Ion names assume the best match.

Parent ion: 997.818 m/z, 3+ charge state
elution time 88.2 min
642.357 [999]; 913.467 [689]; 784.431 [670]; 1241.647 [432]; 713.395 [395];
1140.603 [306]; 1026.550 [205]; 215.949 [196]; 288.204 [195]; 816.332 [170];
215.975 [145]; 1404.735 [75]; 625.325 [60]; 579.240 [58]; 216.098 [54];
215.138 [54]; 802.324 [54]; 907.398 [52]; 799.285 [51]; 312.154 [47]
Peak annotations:
288.204 → y2 +IR
642.357 → y5 +PQE
713.395 → y6 +A
784.431 → y7 +A
913.467 → y8 +E
1026.550 → y9 +L
1140.603 → y10 +N
1241.647 → y11 +T
215.138 → b2 +IT
625.325 → y5-NH3
312.154 → b3-H2O
216.098 → TN internal
Candidate: ITDANGNEVTGVSVDNYTNLEAAPQEIR isolated at M+1 [0.90]
Calculated monoisotopic mass: 2989.4265 Da | Explained intensity: 84% | Backbone bonds with an ion: 9 of 27

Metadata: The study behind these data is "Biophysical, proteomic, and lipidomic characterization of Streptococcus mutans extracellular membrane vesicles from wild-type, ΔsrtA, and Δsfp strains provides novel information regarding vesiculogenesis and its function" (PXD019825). The sample was taken from Streptococcus mutans serotype C. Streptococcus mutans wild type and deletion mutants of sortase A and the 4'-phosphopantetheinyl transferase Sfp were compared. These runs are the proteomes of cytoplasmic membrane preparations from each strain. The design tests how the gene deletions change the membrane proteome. Digestion protease: trypsin. Instrument | Q Exactive HF.